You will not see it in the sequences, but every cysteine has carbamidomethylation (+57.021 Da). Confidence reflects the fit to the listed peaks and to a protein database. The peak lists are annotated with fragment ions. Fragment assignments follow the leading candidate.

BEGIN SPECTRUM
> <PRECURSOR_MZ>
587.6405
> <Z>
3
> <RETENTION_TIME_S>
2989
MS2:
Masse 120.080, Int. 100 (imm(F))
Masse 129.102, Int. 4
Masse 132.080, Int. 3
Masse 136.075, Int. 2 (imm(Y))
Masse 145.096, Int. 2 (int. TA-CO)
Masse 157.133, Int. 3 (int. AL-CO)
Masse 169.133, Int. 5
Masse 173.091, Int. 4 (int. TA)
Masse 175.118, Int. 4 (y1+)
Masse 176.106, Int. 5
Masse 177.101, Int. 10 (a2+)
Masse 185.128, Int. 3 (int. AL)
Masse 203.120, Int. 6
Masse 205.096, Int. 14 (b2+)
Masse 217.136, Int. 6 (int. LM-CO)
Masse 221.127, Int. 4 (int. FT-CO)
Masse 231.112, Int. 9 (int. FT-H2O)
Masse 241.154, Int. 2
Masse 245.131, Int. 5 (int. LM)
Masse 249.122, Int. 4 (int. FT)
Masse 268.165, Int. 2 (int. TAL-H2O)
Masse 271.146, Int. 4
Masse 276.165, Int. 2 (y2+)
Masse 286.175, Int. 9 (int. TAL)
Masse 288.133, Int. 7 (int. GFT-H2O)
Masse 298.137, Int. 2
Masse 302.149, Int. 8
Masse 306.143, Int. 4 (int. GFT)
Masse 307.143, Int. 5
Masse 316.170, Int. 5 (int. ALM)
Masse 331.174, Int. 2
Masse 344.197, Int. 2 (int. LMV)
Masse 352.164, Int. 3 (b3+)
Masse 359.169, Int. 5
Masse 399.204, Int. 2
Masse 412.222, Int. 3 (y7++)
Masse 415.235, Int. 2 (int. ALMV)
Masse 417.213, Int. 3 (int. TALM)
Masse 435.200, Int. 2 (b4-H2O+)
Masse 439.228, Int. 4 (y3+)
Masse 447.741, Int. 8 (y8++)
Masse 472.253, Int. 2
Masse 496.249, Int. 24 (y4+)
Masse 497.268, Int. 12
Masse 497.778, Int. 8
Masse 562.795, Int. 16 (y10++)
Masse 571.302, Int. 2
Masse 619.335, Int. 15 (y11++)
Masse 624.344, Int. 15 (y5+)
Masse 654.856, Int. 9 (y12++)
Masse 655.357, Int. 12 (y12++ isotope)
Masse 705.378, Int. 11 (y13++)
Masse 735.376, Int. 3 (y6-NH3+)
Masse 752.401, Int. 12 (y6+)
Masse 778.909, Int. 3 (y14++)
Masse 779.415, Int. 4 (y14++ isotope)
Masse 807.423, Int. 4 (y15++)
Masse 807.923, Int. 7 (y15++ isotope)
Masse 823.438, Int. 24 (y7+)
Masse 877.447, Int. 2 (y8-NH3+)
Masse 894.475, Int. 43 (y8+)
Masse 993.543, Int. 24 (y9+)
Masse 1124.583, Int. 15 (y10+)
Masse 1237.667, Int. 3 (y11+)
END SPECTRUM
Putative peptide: FGFTALMVAAQKGYTR
Match probability: 0.99
Molecular formula: C81H125N21O21S | Precursor error: -4.7 ppm | Bonds covered: 15 of 15 | Source protein: Fibronectin type 3 and ankyrin repeat domains protein 1 (FANK1, Q8TC84) | Location: 143-158 | Observed mass: 1759.900 Da | Order not fixed by the main ion series: none

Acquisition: Source species: Homo sapiens. Peptides were generated by digestion with trypsin. The peptide ions were fragmented by HCD.